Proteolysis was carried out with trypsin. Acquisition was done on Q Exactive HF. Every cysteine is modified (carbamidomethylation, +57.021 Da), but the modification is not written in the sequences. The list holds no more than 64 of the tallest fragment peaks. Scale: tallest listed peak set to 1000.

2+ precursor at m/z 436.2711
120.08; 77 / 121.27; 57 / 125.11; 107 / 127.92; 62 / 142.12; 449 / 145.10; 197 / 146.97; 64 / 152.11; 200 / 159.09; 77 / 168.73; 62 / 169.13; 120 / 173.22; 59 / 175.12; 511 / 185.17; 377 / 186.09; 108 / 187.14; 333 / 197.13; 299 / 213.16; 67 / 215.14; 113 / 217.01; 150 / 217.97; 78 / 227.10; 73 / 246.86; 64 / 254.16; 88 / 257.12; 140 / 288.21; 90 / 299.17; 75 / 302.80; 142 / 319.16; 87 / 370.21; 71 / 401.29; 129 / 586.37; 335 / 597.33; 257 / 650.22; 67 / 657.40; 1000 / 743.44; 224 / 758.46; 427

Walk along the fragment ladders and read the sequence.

For the precursor at m/z 436.2711 in charge state 2+, the neutral mass is 870.528 Da.

Series: y; read from: C-terminus; start: water plus a proton (19.018):
y1 175.12: +156.10 = R
y2 288.21: +113.09 = L/I
y3 401.29: +113.08 = L/I
y5 586.37: +185.08 = a gap (could be A + N, or G + Q, in either order)
y6 657.40: +71.03 = A
y7 758.46: +101.06 = T
Final y -> MH+: 113.07 = L/I

Result: LTA<185.08>LLR, incomplete where a mass is shown. Each L may be isoleucine.

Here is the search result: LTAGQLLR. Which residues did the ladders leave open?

185.08: GQ, 185.080 by calculation
Calculated mass 870.529 Da; observed 870.528 Da.

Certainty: near certain, 99%
Ion assignments:
175.12,y1+
186.09,GQ internal
187.14,a2+
197.13,b2-H2O+
215.14,b2+
257.12,AGQ internal
288.21,y2+
299.17,GQL internal
370.21,AGQL internal
401.29,y3+
586.37,y5+
657.40,y6+
758.46,y7+